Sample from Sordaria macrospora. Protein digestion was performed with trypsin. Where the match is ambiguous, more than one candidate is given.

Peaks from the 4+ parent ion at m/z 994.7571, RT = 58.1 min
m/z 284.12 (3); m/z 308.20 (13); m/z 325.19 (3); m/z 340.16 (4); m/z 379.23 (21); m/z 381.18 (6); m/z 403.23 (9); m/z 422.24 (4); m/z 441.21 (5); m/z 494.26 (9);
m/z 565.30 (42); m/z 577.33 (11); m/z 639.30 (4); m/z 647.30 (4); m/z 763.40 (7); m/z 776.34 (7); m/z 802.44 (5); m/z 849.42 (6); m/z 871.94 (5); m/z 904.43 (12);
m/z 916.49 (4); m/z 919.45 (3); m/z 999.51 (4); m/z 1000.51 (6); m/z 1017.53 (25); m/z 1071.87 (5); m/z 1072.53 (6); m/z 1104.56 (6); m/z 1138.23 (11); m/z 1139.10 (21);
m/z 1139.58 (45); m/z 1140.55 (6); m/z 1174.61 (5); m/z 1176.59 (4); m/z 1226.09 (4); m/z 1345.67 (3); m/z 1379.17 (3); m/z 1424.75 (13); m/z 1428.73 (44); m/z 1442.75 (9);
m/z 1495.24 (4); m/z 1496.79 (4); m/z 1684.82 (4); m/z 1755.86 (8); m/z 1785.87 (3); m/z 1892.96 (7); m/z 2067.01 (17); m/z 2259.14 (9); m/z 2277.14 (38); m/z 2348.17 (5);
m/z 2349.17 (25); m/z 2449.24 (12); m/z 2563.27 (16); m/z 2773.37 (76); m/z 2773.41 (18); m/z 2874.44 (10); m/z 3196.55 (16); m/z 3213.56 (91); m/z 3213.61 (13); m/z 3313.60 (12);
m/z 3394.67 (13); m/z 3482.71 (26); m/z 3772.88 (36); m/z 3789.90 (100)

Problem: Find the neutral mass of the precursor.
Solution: 3974.999 Da, obtained as 4 × (m/z − 1.00728).

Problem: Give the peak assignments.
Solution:
y3 403.23
y5 647.30
y6 776.34
y7 904.43
y8 1017.53
y9 1104.56
y13 1428.73
y17 1892.96
y19 2067.01
y21 2277.14
y22 2348.17
y23 2449.24
y24 2563.27
y26 2773.41
y27 2874.44
y30 3213.61
y30^3 1071.87
y33 3482.71
y36 3789.90
b3 284.12
b4 381.18
b5 494.26
b6 565.30
b8 763.40
y8-H2O 999.51
y21-H2O 2259.14
y30-NH3 3196.55
y32-NH3 3394.67
y36-NH3 3772.88
int PPI 308.20
int PLN 325.19
int PQN 340.16
int PPIA 379.23
int TPQN 441.21
int PPIAPT 577.33

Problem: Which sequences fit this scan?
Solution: ADPPIAPTPQNTPLNTAPISSHAQQPGVASIKEEDLDR
Match confidence: near certain

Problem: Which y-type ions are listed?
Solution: y3, y5, y6, y7, y8, y9, y13, y17, y19, y21, y22, y23, y24, y26, y27, y30, y33 and y36.

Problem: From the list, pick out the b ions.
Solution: b3, b4, b5, b6 and b8.

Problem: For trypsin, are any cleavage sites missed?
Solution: Number missed: 1, directly after K32.